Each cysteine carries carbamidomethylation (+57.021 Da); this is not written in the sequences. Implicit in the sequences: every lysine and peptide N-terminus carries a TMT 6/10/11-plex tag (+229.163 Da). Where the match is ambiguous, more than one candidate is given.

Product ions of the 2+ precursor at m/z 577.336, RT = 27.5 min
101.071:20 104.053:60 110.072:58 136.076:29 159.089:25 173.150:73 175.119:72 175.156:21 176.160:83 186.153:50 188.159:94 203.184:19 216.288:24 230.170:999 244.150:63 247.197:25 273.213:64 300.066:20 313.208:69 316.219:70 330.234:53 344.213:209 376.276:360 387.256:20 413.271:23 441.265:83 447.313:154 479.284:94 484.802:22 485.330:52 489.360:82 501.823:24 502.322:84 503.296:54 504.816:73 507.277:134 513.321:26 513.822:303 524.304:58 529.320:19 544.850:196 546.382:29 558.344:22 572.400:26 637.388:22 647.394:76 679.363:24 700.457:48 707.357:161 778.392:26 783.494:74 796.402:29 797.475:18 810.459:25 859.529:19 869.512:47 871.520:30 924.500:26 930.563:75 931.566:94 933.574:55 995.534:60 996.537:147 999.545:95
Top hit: GGYAEAK, 65%; else GGYAAEK, 10%
The peaks leave doubt about the order of one residue pair.
Measured neutral mass: 1152.657 Da
Assigned peaks, taking the likeliest candidate:
| m/z | ion |
|---|---|
| 136.08 | immonium Y |
| 230.17 | tag ion |
| 316.22 | a2 |
| 344.21 | b2 |
| 376.28 | y1 |
| 447.31 | y2 |
| 479.28 | a3 |
| 507.28 | b3 |
| 558.34 | y3-H2O |
| 647.39 | y4 |
| 679.36 | a5 |
| 707.36 | b5 |
| 778.39 | b6 |
| 810.46 | y5 |

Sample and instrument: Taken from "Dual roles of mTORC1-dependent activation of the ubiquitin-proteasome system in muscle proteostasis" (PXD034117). The sample is from Mus musculus. Sample details: material: skeletal muscle. The protease used was trypsin. The instrument in this experiment was Q Exactive HF.